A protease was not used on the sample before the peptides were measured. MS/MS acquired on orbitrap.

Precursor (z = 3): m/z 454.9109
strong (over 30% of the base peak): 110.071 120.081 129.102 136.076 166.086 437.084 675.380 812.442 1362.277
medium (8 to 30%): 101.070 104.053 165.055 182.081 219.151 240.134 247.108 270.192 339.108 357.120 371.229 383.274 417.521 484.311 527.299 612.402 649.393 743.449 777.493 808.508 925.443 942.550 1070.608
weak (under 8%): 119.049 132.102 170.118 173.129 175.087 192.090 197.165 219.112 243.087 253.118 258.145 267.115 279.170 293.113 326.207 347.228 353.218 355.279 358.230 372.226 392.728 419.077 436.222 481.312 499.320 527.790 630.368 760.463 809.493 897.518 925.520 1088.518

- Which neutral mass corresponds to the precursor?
  (m/z − 1.00728) × 3 = 1361.711 Da.

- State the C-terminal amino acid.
  The residue is tyrosine (Y).

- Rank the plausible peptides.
  RLIYEHLQQY (99%)

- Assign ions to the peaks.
  * 182.08 = y1
* 270.19 = b2
* 383.27 = b3
* 675.38 = b5
* 812.44 = b6
* 925.52 = b7
* 527.30 = b8 2+
* 293.11 = y2-NH3
* 355.28 = a3
* 101.07 = imm(Q)
* 110.07 = imm(H)
* 136.08 = imm(Y)

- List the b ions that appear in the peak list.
  b2, b3, b5, b6, b7 and b8.

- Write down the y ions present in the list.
  y1.

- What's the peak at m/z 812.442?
  That's b6 at m/z 812.442, in other words the first 6 residues (RLIYEH), charge 1+.